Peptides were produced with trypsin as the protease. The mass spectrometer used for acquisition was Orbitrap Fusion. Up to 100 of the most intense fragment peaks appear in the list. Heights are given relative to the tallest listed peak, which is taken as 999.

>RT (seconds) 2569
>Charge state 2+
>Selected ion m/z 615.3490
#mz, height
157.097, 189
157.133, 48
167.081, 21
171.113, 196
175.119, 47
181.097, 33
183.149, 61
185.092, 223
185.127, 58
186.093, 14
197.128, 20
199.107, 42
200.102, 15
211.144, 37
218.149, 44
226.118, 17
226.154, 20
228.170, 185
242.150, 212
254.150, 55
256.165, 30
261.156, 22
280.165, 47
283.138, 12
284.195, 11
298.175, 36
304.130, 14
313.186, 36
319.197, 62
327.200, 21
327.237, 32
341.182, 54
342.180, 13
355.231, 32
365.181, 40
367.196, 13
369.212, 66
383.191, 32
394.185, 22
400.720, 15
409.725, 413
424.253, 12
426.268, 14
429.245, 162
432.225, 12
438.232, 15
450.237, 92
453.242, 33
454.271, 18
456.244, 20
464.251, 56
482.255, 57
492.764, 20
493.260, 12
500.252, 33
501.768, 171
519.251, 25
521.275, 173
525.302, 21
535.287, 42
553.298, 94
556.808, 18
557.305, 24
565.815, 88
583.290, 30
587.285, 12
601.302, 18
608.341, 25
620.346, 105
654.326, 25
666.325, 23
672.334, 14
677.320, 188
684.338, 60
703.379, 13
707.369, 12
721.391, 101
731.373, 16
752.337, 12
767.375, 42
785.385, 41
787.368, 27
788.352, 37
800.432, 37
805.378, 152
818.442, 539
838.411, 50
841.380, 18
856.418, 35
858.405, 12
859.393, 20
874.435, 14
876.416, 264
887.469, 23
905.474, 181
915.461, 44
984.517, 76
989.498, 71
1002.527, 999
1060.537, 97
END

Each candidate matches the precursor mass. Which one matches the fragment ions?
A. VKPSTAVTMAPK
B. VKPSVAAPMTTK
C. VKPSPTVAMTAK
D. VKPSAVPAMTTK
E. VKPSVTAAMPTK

The peptide is VKPSPTVAMTAK (C). Totals of matched b and y ions: 8 for A, 9 for B, 14 for C, 8 for D and 8 for E.

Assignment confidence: very high, 99%
Fragment matches: internal PS-CO 157.097, internal PS-H2O 167.081, internal PT-H2O 181.097, internal PS 185.092, internal PS M+1 186.093, internal PT 199.107, b2-NH3 211.144, y2 218.149, internal KP 226.154, b2 228.170, internal PTV-H2O 280.165, internal PTV 298.175, internal AMT 304.130, internal KPS 313.186, y3 319.197, internal PTVA 369.212, internal PSPT 383.191, y8-H2O(2+) 400.720, y8(2+) 409.725, y4-H2O 432.225, y4 450.237, y9(2+) 453.242, y10-H2O(2+) 492.764, internal PTVAM 500.252, y10(2+) 501.768, y5 521.275, internal PSPTVA 553.298, y11-H2O(2+) 556.808, y11-NH3(2+) 557.305, y11(2+) 565.815, internal PTVAMT 601.302, y6 620.346, y7-H2O 703.379, y7 721.391, y8-H2O 800.432, y8 818.442, y9-H2O 887.469, y9 905.474, y10-H2O 984.517, y10 1002.527
Likely co-fragmented peptide: AVALAQGTTNER, 2+, precursor 615.82. Ions: b2 171.113, y1 175.119, b3 242.150, b4 355.231, b5 426.268, y4 519.251, y6 677.320, y7 805.378, y8 876.416, y9 989.498, y10 1060.537